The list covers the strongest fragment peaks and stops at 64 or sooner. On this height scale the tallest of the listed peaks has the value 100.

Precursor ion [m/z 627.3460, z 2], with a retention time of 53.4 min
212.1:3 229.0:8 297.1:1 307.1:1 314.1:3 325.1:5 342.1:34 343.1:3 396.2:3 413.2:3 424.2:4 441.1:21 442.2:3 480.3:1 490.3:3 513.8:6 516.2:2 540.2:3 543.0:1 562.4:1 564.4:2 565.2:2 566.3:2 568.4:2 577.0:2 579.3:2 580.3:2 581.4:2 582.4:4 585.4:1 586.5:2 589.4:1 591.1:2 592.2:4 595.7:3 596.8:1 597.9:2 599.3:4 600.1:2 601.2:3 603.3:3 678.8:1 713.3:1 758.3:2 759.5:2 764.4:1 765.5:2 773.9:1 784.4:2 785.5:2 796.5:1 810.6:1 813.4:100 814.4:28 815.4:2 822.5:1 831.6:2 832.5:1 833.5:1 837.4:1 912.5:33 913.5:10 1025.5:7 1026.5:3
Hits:
#1 NNIVPILEDAR: almost certain, 99%
PTMs: none
Chemical formula: C54H92N16O18
Monoisotopic mass: 1252.6776 Da
Explained intensity: 74%
Bonds covered: 5 of 10
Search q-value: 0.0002
From protein: Fibrillarin (TCDM_00499, V5BS95)
Residues: 173-183
Protein's organism: Trypanosoma cruzi
Precursor neutral mass: 1252.677 Da
Peaks accounted for:
212.1 3 b2-NH3
229.0 8 b2
297.1 1 none
307.1 1 none
314.1 3 a3
325.1 5 b3-NH3
342.1 34 b3
343.1 3 none
396.2 3 none
413.2 3 a4
424.2 4 b4-NH3
441.1 21 b4
442.2 3 b4 isotope
480.3 1 none
490.3 3 y4
513.8 6 none
516.2 2 none
540.2 3 none
543.0 1 none
562.4 1 none
564.4 2 none
565.2 2 none
566.3 2 none
568.4 2 none
577.0 2 none
579.3 2 none
580.3 2 none
581.4 2 none
582.4 4 none
585.4 1 none
586.5 2 none
589.4 1 none
591.1 2 none
592.2 4 none
595.7 3 none
596.8 1 none
597.9 2 none
599.3 4 none
600.1 2 none
601.2 3 none
603.3 3 y5
678.8 1 none
713.3 1 none
758.3 2 none
759.5 2 none
764.4 1 none
765.5 2 none
773.9 1 none
784.4 2 none
785.5 2 none
796.5 1 none
810.6 1 none
813.4 100 y7
814.4 28 y7 isotope
815.4 2 none
822.5 1 none
831.6 2 none
832.5 1 none
833.5 1 none
837.4 1 none
912.5 33 y8
913.5 10 y8 isotope
1025.5 7 y9
1026.5 3 y9 isotope

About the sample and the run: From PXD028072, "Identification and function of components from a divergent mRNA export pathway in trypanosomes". The sample was sourced from Trypanosoma cruzi Dm28c. Proteins were subjected to digestion with trypsin. Data were collected on LTQ Orbitrap XL ETD. Fragment masses are of low resolution, good to about 0.5 m/z.